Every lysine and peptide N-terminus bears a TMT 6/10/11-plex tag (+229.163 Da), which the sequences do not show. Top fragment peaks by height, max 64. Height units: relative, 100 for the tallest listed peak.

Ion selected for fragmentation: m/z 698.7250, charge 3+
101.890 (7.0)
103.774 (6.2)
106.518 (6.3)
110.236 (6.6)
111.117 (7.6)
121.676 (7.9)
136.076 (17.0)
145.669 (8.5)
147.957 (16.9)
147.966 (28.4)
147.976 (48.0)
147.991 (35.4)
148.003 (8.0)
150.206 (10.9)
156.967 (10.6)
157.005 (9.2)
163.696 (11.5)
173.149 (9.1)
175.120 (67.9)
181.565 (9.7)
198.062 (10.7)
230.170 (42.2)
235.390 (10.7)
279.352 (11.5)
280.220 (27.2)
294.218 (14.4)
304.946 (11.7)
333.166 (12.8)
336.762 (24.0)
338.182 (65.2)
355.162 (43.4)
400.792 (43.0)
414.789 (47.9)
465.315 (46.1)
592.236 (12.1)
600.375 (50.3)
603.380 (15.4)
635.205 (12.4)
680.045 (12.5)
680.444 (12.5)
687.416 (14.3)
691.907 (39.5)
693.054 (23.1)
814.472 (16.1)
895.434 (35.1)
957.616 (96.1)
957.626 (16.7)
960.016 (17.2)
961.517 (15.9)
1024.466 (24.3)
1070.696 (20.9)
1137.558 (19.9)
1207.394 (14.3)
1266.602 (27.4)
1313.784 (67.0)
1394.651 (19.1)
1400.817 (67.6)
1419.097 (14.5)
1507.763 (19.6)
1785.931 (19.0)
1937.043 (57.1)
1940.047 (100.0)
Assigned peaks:
175.12 y1
338.18 y2
895.43 y7
1024.47 y8
1137.56 y9
1266.60 y10
1394.65 y11
1507.76 y12
294.22 b1++
414.79 b3++
957.62 b4
1070.70 b5
600.38 b6++
1313.78 b7
1400.82 b8
814.47 b10++
691.91 b8-H2O++
693.05 prec-NH3+++
136.08 immonium Y
230.17 intact tag
Interpretation: KLQEIENSINEYR
ID confidence: 99%
Other possibilities: none close
Formula: C86[13C]8H154N22[15N]2O29 | Monoisotopic mass: 2093.1523 Da | Backbone bonds with an ion: 11 of 12 | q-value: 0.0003 | Order not fixed by the main ion series: I9-N10

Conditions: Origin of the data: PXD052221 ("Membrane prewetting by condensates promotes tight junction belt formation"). Sample organism: Canis lupus familiaris. Sample conditions: strain: MDCK-II. The digesting enzyme was trypsin. Recorded on Orbitrap Fusion Lumos.